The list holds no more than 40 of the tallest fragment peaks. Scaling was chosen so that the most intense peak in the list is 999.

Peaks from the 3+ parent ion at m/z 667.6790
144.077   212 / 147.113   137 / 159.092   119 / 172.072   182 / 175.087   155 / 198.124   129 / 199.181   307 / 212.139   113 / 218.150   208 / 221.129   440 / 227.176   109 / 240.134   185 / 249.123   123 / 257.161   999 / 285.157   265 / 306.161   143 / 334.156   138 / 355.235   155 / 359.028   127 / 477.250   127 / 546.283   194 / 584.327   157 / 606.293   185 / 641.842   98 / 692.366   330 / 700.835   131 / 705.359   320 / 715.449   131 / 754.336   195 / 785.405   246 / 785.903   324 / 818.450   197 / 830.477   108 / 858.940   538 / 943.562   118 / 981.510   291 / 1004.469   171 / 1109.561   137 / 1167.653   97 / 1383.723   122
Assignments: 147.113 is y1 | 218.150 is y2 | 715.449 is y6 | 830.477 is y7 | 943.562 is y8 | 1167.653 is y10 | 584.327 is y10 2+ | 641.842 is y11 2+ | 1383.723 is y12 | 692.366 is y12 2+ | 785.405 is y13 2+ | 858.940 is y14 2+ | 172.072 is b1 | 285.157 is b2 | 144.077 is a1 | 257.161 is a2 | 306.161 is internal FW-CO | 334.156 is internal FW | 159.092 is imm(W) | 785.903 is y13 2+ 13C
Call: [+57.0215]-NIFWTDSHLDRIEVAK
Chance of being right: 90%
Modifications: carbamidomethylation on the N-terminus
Calculated monoisotopic mass: 2000.0116 Da
Intensity explained: 55%
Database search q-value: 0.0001
Measured neutral mass: 2000.015 Da
Residues whose order the peaks leave open: S7-H8, R11-V14

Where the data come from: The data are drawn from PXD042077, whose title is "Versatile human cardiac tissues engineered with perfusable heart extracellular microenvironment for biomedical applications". Origin (species): Sus scrofa domesticus. Sample conditions: material: decellularized heart extracellular matrix hydrogel. Digestion: trypsin. The instrument was Q Exactive HF, and the fragmentation method was HCD.